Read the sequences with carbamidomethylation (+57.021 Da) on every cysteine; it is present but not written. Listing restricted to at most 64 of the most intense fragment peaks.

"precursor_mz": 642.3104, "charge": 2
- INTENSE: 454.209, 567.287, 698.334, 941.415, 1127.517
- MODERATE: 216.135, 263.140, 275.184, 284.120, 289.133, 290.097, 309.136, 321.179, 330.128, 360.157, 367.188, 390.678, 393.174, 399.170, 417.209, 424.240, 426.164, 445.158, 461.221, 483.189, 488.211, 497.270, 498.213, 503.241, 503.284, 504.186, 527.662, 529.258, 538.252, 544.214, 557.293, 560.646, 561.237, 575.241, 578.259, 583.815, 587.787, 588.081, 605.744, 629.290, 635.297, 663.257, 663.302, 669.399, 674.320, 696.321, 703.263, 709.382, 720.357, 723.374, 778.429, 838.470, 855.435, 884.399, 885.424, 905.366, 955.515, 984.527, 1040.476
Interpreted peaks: y3 at 454.21, y4 at 567.29, y5 at 698.33, y7 at 884.40, y8 at 941.42, y9 at 1040.48, y10 at 1127.52, y2-H2O at 289.13, a3 at 216.14, internal-DML at 360.16
Potential peptides:
1. GVSVGADMLFCK (99%)
Modifications: only the fixed ones
Theoretical neutral mass: 1282.6050 Da
Error: +1.0 ppm
Share of listed intensity explained: 37%
Bonds covered: 7 of 11
Neutral mass: 1282.606 Da

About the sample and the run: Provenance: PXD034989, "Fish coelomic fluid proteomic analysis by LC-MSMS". Digestion was done with trypsin. Spectra from timsTOF Pro.